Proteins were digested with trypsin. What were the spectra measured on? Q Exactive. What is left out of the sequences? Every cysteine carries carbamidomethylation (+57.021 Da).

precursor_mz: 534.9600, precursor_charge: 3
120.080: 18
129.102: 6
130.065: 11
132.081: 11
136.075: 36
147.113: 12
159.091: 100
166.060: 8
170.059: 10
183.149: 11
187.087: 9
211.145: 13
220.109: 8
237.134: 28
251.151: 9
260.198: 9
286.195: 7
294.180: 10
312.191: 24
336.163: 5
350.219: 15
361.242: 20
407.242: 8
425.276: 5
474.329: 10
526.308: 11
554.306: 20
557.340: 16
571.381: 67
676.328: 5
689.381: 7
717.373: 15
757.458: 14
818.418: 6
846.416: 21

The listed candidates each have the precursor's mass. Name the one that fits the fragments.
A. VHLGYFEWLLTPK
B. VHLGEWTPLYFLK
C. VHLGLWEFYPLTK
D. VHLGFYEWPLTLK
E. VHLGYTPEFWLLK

Final answer: D, VHLGFYEWPLTLK.

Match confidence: high, 99%
Interpreted peaks: [(120.080, "F immonium"), (129.102, "y1-18"), (136.075, "Y immonium"), (147.113, "y1"), (159.091, "W immonium"), (183.149, "PL-28 internal"), (211.145, "PL internal"), (237.134, "b2"), (251.151, "HL internal"), (260.198, "y2"), (286.195, "y5(2+)"), (294.180, "PLT-18 internal"), (312.191, "PLT internal"), (350.219, "b3"), (361.242, "y3"), (407.242, "b4"), (425.276, "PLTL internal"), (474.329, "y4"), (554.306, "b5"), (571.381, "y5"), (689.381, "a6"), (717.373, "b6"), (757.458, "y6"), (818.418, "a7"), (846.416, "b7")]